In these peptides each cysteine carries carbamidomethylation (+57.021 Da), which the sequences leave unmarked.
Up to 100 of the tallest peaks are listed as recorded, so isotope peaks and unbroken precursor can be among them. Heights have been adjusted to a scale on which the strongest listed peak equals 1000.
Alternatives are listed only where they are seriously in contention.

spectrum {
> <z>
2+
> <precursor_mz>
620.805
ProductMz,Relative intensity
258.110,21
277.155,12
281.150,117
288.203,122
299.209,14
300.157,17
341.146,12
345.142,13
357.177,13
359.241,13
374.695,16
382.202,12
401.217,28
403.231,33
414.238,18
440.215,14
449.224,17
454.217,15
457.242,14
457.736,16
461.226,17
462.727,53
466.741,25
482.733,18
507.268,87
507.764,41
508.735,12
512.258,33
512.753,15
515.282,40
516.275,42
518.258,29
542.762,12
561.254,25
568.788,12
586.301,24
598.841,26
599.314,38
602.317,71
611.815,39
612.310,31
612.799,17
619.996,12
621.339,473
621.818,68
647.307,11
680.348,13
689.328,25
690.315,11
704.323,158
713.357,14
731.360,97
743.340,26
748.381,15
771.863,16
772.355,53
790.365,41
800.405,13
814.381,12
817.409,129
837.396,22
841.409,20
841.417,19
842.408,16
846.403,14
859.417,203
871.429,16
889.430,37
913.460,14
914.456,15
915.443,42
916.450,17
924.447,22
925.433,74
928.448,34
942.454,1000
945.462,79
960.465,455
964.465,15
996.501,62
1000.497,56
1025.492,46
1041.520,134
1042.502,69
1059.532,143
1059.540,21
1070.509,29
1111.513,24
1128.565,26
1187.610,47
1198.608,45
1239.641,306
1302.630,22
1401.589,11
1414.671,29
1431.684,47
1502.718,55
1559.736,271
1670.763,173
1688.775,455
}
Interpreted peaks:
int. EQ: 258.110
y2: 281.150
b3: 299.209
int. SEQ: 345.142
b7-H2O++: 357.177
y3: 382.202
b4: 414.238
b5: 515.282
b6: 602.317
b7-H2O: 713.357
b7: 731.360
b8-H2O: 841.409
b8-H2O iso1: 842.408
b8: 859.417
b9-H2O: 942.454
b9: 960.465
b10-H2O: 1041.520
b10-NH3: 1042.502
b10: 1059.532
y9: 1070.509
Leading candidate: GLKDTSEQTVY 99%
Elemental formula: C53H85N13O21; Backbone bonds with an ion: 9 of 10; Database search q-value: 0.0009; Termini: one end was not made by the enzyme

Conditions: The sample analysed here came from Enterobacter cloacae. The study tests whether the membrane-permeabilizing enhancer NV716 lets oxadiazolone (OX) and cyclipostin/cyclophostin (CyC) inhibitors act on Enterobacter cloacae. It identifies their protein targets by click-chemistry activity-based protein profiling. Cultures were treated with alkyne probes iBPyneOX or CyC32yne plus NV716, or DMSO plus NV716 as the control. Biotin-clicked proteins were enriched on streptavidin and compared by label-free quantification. Conditions of this sample: strain: ATCC 23355; material: cell lysate; extract: streptavidin enrichment of click-labelled proteins. Proteolytic enzyme: trypsin. MS/MS acquired on Q Exactive Plus. Charge deconvolution was applied to those fragments whose charge was readable.